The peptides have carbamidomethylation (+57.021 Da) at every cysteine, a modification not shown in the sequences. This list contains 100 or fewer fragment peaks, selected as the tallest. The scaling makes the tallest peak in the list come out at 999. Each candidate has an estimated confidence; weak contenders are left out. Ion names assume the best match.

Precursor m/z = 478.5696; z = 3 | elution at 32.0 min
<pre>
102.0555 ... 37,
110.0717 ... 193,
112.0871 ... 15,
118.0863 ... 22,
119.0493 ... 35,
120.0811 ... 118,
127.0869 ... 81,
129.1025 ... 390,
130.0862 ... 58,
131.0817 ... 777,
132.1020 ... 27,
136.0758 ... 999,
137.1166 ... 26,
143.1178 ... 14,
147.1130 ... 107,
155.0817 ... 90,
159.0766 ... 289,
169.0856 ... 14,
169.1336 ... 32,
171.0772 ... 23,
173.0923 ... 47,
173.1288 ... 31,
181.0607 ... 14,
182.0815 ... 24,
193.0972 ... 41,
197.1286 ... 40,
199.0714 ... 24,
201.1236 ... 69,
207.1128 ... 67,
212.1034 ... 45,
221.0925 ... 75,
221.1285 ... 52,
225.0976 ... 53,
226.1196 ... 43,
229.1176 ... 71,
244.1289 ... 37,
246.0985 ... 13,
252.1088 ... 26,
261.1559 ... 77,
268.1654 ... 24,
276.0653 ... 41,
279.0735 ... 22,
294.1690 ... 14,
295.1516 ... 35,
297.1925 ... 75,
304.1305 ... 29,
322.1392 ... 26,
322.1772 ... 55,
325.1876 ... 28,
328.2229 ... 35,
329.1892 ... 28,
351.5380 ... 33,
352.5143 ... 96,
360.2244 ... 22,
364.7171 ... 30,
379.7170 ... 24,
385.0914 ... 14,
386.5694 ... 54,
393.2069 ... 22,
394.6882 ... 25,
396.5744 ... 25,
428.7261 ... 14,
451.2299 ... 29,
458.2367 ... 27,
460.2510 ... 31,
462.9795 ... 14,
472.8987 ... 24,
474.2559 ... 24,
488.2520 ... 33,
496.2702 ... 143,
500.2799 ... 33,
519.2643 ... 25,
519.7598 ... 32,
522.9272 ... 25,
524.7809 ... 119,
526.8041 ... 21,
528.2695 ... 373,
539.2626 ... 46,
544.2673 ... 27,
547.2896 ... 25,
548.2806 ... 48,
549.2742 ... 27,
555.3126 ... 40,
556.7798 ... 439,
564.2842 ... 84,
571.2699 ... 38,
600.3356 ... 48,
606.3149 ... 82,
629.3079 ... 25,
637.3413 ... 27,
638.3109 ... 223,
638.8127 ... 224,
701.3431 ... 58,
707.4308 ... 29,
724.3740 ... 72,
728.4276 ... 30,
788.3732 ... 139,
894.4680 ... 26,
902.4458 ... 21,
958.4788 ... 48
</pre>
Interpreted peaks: y1 +K = 147.1130, y2 +N = 261.1559, y2^2+ = 131.0817, y3 +V = 360.2244, y5 +GM[Oxidation] = 564.2842, y6 +H = 701.3431, y7 +S = 788.3732, y7^2+ = 394.6882, y8^2+ +L = 451.2299, y9 +G = 958.4788, y10^2+ +P = 528.2695, y11^2+ +G = 556.7798, y12^2+ +Y = 638.3109, b2 +SA = 159.0766, b3 +Y = 322.1392, y1-H2O = 129.1025, y1-NH3 = 130.0862, y2-NH3 = 244.1289, y5-CH4SO = 500.2799, y6-CH4SO = 637.3413, y7-CH4SO = 724.3740, y10-CH4SO^2+ = 496.2702, y10-H2O^2+ = 519.2643, y10-NH3^2+ = 519.7598, y11-CH4SO^2+ = 524.7809, y12-CH4SO^2+ = 606.3149, y12-H2O^2+ = 629.3079, b3-H2O = 304.1305, int. GP-CO = 127.0869, int. GP = 155.0817, int. LS-CO = 173.1288, int. YG-CO = 193.0972, int. LS = 201.1236, int. GPG = 212.1034, int. YG = 221.0925, int. SH = 225.0976, int. PGL = 268.1654, int. GPGL = 325.1876, int. PGLSHG = 549.2742, immonium H = 110.0717, immonium Y = 136.0758, y12^2+ iso1 = 638.8127
Match: SAYGPGLSHGM[Oxidation]VNK
Certainty: confident, 99%
Close rivals: none
Modifications: oxidation on M11 | Calculated monoisotopic mass: 1432.6769 Da | Explained intensity: 74% | Bond coverage: 11 of 13 | Measured neutral mass: 1432.687 Da | Order taken from the database: S1-A2, G10-M11

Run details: Source organism: Homo sapiens. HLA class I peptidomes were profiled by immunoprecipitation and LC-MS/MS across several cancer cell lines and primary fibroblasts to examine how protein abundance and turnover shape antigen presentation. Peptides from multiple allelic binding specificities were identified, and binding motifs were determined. The data were collected using HCD fragmentation.